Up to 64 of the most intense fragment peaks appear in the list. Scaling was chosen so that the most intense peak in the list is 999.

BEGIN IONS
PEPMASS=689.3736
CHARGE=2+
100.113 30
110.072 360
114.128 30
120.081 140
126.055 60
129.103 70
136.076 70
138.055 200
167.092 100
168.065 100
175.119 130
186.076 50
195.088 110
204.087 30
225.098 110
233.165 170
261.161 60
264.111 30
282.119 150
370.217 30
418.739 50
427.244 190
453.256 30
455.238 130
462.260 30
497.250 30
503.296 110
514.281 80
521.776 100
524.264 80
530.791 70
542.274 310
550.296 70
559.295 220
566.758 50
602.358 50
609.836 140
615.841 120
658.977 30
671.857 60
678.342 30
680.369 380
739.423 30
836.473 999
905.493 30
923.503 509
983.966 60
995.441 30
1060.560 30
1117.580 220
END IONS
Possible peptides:
- FLGHSPHVTNIR | 99%
Modified residues: none; Monoisotopic mass: 1376.7313 Da; Intensity explained: 83%; Protein match: Echinoderm microtubule-associated protein-like 5 (Eml5, Q8BQM8); Location: 1938-1949; Order taken from the database: T9-I11
Annotated peaks:
- y7, 836.473
- y8, 923.503
- precursor-H2O²⁺, 680.369
- imm(H), 110.072
- b5, 542.274
- y10²⁺, 559.295
- y10, 1117.580
- a4, 427.244
- a2, 233.165
- internal GHS, 282.119
- imm(F), 120.081
- y1, 175.119
- b4, 455.238
- y11²⁺, 615.841
- internal GH, 195.088
- internal HS, 225.098
- y4, 503.296
- internal GH-CO, 167.092
- y9-H2O²⁺, 521.776
- a5, 514.281
- b5-H2O, 524.264
- y9²⁺, 530.791
- y10-H2O²⁺, 550.296
- b2, 261.161
- y7²⁺, 418.739
- y5, 602.358
- internal GHS-H2O, 264.111
- y6²⁺, 370.217
- y8-H2O²⁺, 453.256
- y8²⁺, 462.260
- y6, 739.423
- y8-H2O, 905.493
- y9, 1060.560

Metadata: The biological material was derived from Mus musculus. Conditions of this sample: material: brain. The digesting enzyme was trypsin. Recorded on Q Exactive.